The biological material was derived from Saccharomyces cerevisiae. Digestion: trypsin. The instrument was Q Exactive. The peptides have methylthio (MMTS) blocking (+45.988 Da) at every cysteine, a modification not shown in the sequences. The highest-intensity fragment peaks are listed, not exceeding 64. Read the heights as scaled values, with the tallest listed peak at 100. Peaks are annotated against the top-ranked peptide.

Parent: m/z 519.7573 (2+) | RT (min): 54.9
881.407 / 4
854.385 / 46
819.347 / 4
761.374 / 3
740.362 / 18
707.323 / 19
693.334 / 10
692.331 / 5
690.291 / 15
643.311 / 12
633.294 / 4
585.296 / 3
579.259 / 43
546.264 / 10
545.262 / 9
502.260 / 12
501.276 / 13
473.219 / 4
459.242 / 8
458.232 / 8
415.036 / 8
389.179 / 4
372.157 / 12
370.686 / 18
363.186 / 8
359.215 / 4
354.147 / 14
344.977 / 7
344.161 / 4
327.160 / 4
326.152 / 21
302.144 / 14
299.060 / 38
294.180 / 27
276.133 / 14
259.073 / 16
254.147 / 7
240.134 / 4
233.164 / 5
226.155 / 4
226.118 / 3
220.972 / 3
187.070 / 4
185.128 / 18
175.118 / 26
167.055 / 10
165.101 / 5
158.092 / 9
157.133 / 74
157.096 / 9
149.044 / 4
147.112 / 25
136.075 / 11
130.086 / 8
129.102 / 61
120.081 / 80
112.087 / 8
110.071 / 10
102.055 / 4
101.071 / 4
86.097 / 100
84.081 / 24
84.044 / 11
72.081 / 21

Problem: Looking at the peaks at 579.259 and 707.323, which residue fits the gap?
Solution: Observed 128.064, residue mass 128.059, matched to glutamine (Q).

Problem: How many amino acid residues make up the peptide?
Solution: Peptide length = 9 residues.

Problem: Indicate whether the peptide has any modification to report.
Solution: No.

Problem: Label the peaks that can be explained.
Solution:
| m/z | ion |
|---|---|
| 147.112 | y1 |
| 363.186 | y3 |
| 579.259 | y5 |
| 707.323 | y6 |
| 854.385 | y7 |
| 185.128 | b2 |
| 129.102 | y1-H2O |
| 130.086 | y1-NH3 |
| 690.291 | y6-NH3 |
| 157.133 | a2 |
| 276.133 | FQ internal |
| 84.044 | immonium E-H2O |
| 84.081 | immonium K-NH3 |
| 86.097 | immonium L/I |
| 101.071 | immonium Q |
| 102.055 | immonium E |
| 120.081 | immonium F |

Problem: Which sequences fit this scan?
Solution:
  ALFQSESEK (confident, 99%)

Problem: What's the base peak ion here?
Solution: It is immonium L/I at m/z 86.097: the immonium ion of leucine or isoleucine.

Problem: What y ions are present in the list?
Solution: y1, y3, y5, y6 and y7.

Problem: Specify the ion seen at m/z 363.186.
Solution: The signal at m/z 363.186 is annotated y3: the last 3 residues (SEK), charge 1+.